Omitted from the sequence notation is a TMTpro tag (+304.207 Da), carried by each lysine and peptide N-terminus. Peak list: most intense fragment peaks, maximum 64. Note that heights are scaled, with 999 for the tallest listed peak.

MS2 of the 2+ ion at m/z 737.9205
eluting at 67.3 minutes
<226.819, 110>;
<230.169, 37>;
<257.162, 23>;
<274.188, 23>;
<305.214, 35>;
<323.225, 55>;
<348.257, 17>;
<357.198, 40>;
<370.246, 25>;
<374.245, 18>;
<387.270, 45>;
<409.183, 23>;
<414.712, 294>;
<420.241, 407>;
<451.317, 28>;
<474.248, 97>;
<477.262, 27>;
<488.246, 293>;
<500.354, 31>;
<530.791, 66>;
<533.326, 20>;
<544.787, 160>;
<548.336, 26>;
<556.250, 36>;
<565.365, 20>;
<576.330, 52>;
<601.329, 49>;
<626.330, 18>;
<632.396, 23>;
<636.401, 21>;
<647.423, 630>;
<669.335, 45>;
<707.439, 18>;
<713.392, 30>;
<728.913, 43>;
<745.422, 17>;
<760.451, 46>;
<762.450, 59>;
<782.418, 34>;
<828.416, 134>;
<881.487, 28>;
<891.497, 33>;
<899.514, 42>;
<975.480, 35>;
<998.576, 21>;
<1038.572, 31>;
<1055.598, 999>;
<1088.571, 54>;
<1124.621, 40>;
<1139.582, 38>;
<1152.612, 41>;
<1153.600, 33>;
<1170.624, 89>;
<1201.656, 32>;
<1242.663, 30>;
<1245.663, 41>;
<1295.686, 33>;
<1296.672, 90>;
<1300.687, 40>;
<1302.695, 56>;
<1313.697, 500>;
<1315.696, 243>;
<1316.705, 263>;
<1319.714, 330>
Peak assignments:
  274.188 y2 +VR
  387.270 y3 +L
  500.354 y4 +I
  647.423 y5 +F
  762.450 y6 +D
  899.514 y7 +H
  998.576 y8 +V
  1055.598 y9 +G
  420.241 b1 +N(+0.98)
  477.262 b2 +G
  576.330 b3 +V
  713.392 b4 +H
  828.416 b5 +D
  414.712 b5(2+)
  975.480 b6 +F
  488.246 b6(2+)
  1088.571 b7 +I
  544.787 b7(2+)
  1201.656 b8 +L
  601.329 b8(2+)
  257.162 y2-17
  370.246 y3-17
  745.422 y6-17
  1038.572 y9-17
  548.336 a3
  728.913 precursor-18(2+)
  374.245 int. FIL
  409.183 int. GVHD
  305.214 whole tag
Top hit: N(+0.98)GVHDFILVR
Assignment confidence: high
Alternatives: none close
Modified residues: deamidation on N1 | Formula: C61[13C]7H108N16[15N]2O18 | Calculated monoisotopic mass: 1473.8265 Da | Error: -0.0 ppm | Matched intensity: 58% | Bonds covered: 8 of 9 | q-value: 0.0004 | Measured neutral mass: 1473.826 Da | Residues whose order the peaks leave open: V9-R10

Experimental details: Digestion of the proteins employed trypsin. Which instrument? Orbitrap Fusion Lumos.